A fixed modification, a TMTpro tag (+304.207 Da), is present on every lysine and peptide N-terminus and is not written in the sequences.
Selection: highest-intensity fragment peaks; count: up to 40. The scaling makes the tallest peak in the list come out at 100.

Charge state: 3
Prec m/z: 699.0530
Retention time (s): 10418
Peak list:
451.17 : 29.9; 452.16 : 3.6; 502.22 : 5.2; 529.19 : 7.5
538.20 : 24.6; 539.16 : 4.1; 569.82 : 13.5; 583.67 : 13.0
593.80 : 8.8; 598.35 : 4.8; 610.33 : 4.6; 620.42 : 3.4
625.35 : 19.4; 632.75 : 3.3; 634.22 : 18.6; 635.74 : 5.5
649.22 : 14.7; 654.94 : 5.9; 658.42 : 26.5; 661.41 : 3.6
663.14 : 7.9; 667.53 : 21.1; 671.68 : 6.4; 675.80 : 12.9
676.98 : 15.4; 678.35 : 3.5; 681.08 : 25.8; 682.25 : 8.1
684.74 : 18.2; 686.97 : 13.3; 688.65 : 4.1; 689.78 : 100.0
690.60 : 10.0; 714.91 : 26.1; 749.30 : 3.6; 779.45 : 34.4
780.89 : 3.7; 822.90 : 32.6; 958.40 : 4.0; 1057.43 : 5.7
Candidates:
  FTELYVEELESK, 99%
Modified residues: only the fixed ones
Error: -0.5 ppm
Matched intensity: 44%
Source protein: Midasin (Mdn1, A2ANY6)
Position in protein: 898-909
Residues the ladder does not order: F1-Y5
Explained peaks:
b10²⁺ 779.45
b11²⁺ or y11²⁺ 822.90
y1 451.17
b8²⁺ 658.42
b9²⁺ 714.91
y2 538.20
y3 667.53
y3-H2O or b8-H2O²⁺ 649.22
y7²⁺ 569.82
b7²⁺ 593.80
b6²⁺ 529.19
b6 1057.43
y2+i 539.16
b5 958.40

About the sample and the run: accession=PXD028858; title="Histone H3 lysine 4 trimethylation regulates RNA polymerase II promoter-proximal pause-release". This one is from Mus musculus. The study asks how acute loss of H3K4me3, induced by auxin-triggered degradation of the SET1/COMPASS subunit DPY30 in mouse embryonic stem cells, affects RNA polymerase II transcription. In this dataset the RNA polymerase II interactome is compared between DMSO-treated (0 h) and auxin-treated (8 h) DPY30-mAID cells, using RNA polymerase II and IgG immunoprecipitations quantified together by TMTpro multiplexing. Conditions of this sample: strain: E14 embryonic stem cells, DPY30-mAID; material: cells; extract: immunoprecipitate; mixed conditions: vehicle (DMSO) 0 h and auxin 8 h; anti-RNA polymerase II and IgG control pull-downs. The sample was digested using trypsin. Instrument: Orbitrap Fusion Lumos; fragmentation: CID. Fragment masses are of low resolution, good to about 0.5 m/z.